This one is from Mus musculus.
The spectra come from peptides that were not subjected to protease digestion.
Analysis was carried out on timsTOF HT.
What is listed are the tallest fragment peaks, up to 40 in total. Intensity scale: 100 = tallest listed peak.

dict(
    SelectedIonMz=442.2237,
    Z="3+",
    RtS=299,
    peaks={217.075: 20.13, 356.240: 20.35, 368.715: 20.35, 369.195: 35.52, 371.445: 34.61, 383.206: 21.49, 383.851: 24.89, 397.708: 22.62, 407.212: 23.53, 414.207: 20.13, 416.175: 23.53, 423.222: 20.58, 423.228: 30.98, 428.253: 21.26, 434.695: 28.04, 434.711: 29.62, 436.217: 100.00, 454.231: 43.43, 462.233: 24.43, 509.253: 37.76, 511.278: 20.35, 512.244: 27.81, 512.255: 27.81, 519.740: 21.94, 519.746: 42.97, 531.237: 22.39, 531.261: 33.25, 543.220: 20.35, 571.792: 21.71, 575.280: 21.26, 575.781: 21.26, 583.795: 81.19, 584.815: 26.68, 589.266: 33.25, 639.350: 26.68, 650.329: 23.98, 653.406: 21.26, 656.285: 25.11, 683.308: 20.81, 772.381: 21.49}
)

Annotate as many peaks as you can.
383.206 -> y3 +VQH | 512.244 -> y4 +E | 369.195 -> y6++ +PK | 397.708 -> y7++ +G | 462.233 -> y8++ +E | 519.746 -> y9++ +D | 583.795 -> y10++ +K | 531.237 -> b5 | 407.212 -> b8++ +GPK | 575.280 -> y10-NH3++ | 512.255 -> b10-H2O++ | 436.217 -> parent-H2O+++ | 575.781 -> y10-NH3++ iso1

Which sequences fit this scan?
{"GTKDEGPKEVQH": 0.99}

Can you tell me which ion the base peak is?
The ion at m/z 436.217 is parent-H2O+++, corresponding to the whole peptide after loss of water.

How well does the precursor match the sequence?
That is an error of +5.6 ppm, since the calculated m/z is 442.2212.

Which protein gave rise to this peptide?
G-protein coupled receptor 37-like 1 (Gpr37l1, Q99JG2), residues 47 to 58.

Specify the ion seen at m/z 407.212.
The identity of the m/z 407.212 peak is b8++: the first 8 residues (GTKDEGPK), charge 2+.